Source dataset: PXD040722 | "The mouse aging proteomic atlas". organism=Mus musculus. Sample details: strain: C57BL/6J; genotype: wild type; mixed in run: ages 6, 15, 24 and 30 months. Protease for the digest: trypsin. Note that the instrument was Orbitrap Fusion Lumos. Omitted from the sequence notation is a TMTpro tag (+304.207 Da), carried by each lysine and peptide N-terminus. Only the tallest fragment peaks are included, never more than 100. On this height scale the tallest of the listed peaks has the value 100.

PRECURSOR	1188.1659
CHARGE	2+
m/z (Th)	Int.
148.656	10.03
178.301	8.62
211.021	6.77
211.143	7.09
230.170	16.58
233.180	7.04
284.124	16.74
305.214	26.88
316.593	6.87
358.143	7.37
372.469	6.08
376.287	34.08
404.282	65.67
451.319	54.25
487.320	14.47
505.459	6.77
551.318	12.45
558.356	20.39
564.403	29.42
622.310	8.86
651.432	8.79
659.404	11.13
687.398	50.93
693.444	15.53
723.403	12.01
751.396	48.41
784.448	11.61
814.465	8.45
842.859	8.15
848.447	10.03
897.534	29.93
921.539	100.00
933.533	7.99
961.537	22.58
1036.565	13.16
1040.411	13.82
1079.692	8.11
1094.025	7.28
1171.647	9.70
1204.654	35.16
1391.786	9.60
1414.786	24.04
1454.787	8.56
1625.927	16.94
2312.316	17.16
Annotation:
211.143: int PI
284.124: int PAD
305.214: tag ion
358.143: int PME
376.287: a1
404.282: b1
451.319: y1
487.320: b2-CH4SO
551.318: b2
558.356: b3-CH4SO
564.403: y2
687.398: b4-CH4SO
693.444: y3
723.403: a4
751.396: b4
784.448: b5-CH4SO
848.447: b5
897.534: b6-CH4SO
921.539: y5
933.533: a6
961.537: b6
1036.565: y6
1204.654: y8
1414.786: y10
1454.787: b11
Proposed sequence: VM(ox)AEPIPLPADPMELK, very high
Molecular formula: C95[13C]14H181N19[15N]4O30S2
Calculated monoisotopic mass: 2374.3137 Da
Precursor error: +1.5 ppm
Matched intensity: 78%
Bonds covered: 11 of 15
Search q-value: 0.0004
Species: Mus musculus
Measured neutral mass: 2374.317 Da
Order taken from the database: A3-E4, P7-L8, P9-A10, P12-M13